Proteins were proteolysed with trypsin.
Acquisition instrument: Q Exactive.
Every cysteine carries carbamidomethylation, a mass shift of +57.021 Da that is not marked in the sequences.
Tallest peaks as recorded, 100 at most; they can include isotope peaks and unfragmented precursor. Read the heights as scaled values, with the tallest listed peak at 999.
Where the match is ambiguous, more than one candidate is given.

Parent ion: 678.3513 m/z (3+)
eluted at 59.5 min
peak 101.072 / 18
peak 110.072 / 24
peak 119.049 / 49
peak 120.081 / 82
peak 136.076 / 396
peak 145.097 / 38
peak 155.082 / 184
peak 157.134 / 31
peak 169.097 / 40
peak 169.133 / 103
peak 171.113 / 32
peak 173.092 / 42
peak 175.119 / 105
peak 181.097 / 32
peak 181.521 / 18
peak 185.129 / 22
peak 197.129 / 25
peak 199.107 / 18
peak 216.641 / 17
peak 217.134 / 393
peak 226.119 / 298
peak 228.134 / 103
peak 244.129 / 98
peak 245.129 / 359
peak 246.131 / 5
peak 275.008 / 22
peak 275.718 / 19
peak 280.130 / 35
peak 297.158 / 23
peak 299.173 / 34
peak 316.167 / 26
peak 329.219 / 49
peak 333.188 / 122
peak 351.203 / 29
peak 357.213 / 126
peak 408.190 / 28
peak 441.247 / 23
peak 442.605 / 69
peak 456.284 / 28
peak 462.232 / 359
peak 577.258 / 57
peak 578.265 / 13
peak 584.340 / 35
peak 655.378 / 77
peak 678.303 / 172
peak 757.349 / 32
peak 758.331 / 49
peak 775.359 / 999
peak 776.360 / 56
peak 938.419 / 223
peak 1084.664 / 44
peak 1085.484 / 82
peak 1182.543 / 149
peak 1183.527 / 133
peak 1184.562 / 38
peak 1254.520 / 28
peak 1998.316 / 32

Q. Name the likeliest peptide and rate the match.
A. ATAIVQAPVPFYPTDEGTR 0.99

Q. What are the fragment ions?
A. 175.119 y1 | 333.188 y3 | 462.232 y4 | 577.258 y5 | 775.359 y7 | 938.419 y8 | 1085.484 y9 | 1182.543 y10 | 173.092 b2 | 244.129 b3 | 357.213 b4 | 456.284 b5 | 584.340 b6 | 655.378 b7 | 280.130 y5-H2O^2+ | 757.349 y7-H2O | 758.331 y7-NH3 | 155.082 b2-H2O | 226.119 b3-H2O | 145.097 a2 | 329.219 a4 | 157.134 int. AI-CO | 169.097 int. AP | 169.133 int. PV-CO | 171.113 int. PT-CO | 181.097 int. PT-H2O | 185.129 int. AI | 197.129 int. PV | 199.107 int. PT | 217.134 int. PF-CO | 228.134 int. VQ | 245.129 int. PF | 297.158 int. QAP | 299.173 int. VQA | 408.190 int. PFY | 441.247 int. PVPF | 101.072 imm(Q) | 120.081 imm(F) | 136.076 imm(Y) | 246.131 int. PF M+1 | 578.265 y5 M+1 | 776.360 y7 M+1